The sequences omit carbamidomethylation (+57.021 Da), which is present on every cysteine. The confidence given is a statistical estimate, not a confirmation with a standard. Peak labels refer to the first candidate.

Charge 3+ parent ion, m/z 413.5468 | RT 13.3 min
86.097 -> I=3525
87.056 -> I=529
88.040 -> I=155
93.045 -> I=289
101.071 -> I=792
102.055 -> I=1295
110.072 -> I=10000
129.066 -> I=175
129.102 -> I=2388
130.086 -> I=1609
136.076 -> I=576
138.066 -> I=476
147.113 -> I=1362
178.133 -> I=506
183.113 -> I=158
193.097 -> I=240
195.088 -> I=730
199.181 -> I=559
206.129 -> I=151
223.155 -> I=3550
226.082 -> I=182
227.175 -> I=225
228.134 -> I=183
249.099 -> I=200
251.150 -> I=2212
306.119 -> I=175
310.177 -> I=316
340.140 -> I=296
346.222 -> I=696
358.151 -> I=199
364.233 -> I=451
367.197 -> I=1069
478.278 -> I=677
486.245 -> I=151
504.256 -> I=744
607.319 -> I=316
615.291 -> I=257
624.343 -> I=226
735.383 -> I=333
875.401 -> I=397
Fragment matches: 86.097 [imm. L/I] | 87.056 [imm. N] | 101.071 [imm. Q] | 102.055 [imm. E] | 110.072 [imm. H] | 129.102 [y1-H2O] | 130.086 [y1-NH3] | 136.076 [imm. Y] | 147.113 [y1] | 195.088 [internal HG] | 199.181 [internal IL-CO] | 223.155 [a2] | 227.175 [internal IL] | 228.134 [internal LN] | 251.150 [b2] | 310.177 [y2] | 346.222 [b3-H2O] | 358.151 [internal HGY] | 364.233 [b3] | 367.197 [y3] | 478.278 [b4] | 486.245 [y4-H2O] | 504.256 [y4] | 607.319 [b5] | 615.291 [y5-NH3] | 735.383 [b6] | 875.401 [y7]
Likeliest peptide: HILNEQHGYK (almost certain)
Mods: none
Chemical formula: C55H83N17O16
Calculated mass: 1237.6204 Da
Bond coverage: 8 of 9
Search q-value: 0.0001
Source protein: Zinc chaperone YjiA (yjiA, P24203)
Position in protein: 23-32
Residues the ladder does not order: H1-I2

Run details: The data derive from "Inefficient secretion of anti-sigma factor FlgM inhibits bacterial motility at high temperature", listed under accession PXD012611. The sample was prepared from Escherichia coli. Sample conditions: run type: fraction series; material: cells; pool: peptides of all growth temperatures (37°C and 42°C); extract: high pH reversed-phase peptide fraction. The proteins were cleaved with trypsin. Spectra from Q Exactive.